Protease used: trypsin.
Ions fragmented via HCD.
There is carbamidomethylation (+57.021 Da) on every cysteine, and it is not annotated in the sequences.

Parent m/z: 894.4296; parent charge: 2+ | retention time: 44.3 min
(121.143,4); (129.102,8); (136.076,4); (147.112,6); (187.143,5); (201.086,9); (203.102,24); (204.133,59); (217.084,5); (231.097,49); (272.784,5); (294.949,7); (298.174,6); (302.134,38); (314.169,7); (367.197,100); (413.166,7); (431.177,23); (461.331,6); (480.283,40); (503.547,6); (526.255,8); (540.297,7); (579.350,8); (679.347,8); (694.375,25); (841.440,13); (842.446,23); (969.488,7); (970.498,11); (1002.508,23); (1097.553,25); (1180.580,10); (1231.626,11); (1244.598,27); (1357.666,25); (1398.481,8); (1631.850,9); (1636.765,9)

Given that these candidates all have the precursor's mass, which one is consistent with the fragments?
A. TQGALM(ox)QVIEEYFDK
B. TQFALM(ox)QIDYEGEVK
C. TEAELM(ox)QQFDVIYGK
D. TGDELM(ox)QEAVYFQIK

It is C, TEAELM(ox)QQFDVIYGK. Matched b and y ion counts: 1 for A, 1 for B, 15 for C and 1 for D.

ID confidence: very high
Assignments: 367.20 y3, 204.13 y2, 231.10 b2, 480.28 y4, 302.13 b3, 1244.60 y10, 1357.67 y11, 694.38 y6, 1097.55 y9, 203.10 a2, 431.18 b4, 841.44 y7, 201.09 int. EA, 679.35 y11(2+), 579.35 y5, 526.26 b5-H2O, 129.10 y1-H2O, 314.17 int. AEL, 969.49 y8, 413.17 b4-H2O, 147.11 y1, 136.08 Y immonium